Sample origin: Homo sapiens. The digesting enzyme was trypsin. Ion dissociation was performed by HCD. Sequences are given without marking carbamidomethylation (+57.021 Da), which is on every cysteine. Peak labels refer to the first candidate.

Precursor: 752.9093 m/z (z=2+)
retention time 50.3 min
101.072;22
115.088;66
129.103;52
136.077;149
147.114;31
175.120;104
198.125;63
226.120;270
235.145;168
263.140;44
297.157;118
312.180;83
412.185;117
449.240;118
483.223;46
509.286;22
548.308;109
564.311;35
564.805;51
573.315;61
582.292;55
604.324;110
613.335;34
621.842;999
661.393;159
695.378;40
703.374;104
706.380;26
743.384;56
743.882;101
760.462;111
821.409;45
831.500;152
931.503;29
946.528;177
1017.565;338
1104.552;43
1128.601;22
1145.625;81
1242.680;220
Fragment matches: 175.120 = y1+ +R, 312.180 = y2+ +H, 449.240 = y3+ +H, 548.308 = y4+ +V, 661.393 = y5+ +I, 760.462 = y6+ +V, 831.500 = y7+ +A, 946.528 = y8+ +D, 1017.565 = y9+ +A, 509.286 = y9++, 1145.625 = y10+ +Q, 573.315 = y10++, 1242.680 = y11+ +P, 621.842 = y11++, 703.374 = y12++ +Y, 263.140 = b2+ +VY, 1128.601 = y10-NH3+, 564.311 = y10-H2O++, 564.805 = y10-NH3++, 613.335 = y11-NH3++, 235.145 = a2+, 198.125 = int(PQ-CO), 226.120 = int(PQ), 297.157 = int(PQA), 412.185 = int(PQAD), 483.223 = int(PQADA), 582.292 = int(PQADAV), 101.072 = immonium Q, 136.077 = immonium Y
Top hit: VYPQADAVIVHHR
Chance of being right: 99%
Mods: none | Elemental formula: C68H105N21O18 | Monoisotopic mass: 1503.7946 Da | Explained intensity: 87% | Taxon: Homo sapiens | Observed mass: 1503.804 Da